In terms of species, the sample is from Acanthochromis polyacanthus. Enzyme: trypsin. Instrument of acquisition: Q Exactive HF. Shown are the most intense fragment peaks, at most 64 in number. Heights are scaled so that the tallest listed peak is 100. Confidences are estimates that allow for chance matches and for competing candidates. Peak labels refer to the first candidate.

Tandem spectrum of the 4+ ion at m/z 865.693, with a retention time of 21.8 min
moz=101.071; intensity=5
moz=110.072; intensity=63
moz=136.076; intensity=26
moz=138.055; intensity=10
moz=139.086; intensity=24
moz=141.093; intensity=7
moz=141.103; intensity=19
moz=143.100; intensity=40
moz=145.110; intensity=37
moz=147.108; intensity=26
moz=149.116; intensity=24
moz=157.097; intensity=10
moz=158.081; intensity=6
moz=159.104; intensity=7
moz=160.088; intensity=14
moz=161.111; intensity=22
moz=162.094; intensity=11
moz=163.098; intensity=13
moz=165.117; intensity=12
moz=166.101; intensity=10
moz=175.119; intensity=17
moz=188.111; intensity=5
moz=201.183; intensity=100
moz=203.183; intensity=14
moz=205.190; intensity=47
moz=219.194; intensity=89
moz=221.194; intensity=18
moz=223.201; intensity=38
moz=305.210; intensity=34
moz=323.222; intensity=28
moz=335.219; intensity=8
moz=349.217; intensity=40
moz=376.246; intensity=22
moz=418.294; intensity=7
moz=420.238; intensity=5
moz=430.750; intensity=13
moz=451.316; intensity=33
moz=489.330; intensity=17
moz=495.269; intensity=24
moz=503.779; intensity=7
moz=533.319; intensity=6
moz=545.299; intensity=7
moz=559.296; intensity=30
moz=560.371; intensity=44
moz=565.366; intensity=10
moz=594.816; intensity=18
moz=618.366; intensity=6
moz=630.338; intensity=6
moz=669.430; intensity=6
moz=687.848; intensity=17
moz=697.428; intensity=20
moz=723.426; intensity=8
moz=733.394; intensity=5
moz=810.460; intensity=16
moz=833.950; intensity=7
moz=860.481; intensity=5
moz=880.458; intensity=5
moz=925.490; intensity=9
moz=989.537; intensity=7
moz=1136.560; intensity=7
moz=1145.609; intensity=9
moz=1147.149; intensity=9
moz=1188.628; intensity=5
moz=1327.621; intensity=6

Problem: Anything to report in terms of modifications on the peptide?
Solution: Yes, modified as follows: an iTRAQ 8-plex tag on the N-terminus, an iTRAQ 8-plex tag on K13, deamidation on N18 and an iTRAQ 8-plex tag on K23.

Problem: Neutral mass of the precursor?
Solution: A neutral mass of 3458.743 Da follows from (m/z − 1.00728) × 4.

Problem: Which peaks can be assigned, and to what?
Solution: y1 +K(itraq8) 451.316 | y2 +N 565.366 | y4 +SA 723.426 | y5 +S 810.460 | y6 +N(deam) 925.490 | y10 1327.621 | y11^2 +K(itraq8) 880.458 | y15^2 1136.560 | b1 +(itraq8)-A 376.246 | b2 +I 489.330 | b3 +A 560.371 | b4 +H 697.428 | b4^2 349.217 | b5 +Y 860.481 | b5^2 430.750 | b6 +E 989.537 | b6^2 495.269 | b7^2 +Q 559.296 | b8 +A 1188.628 | b8^2 594.816 | b9^2 +A 630.338 | b10^2 +D 687.848 | a4 669.430 | imm Q 101.071 | imm H 110.072 | imm Y 136.076 | whole tag 305.210

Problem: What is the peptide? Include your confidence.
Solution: (itraq8)-AIAHYEQAADYYK(itraq8)GEESN(deam)SSANK(itraq8)
Estimated confidence: 98%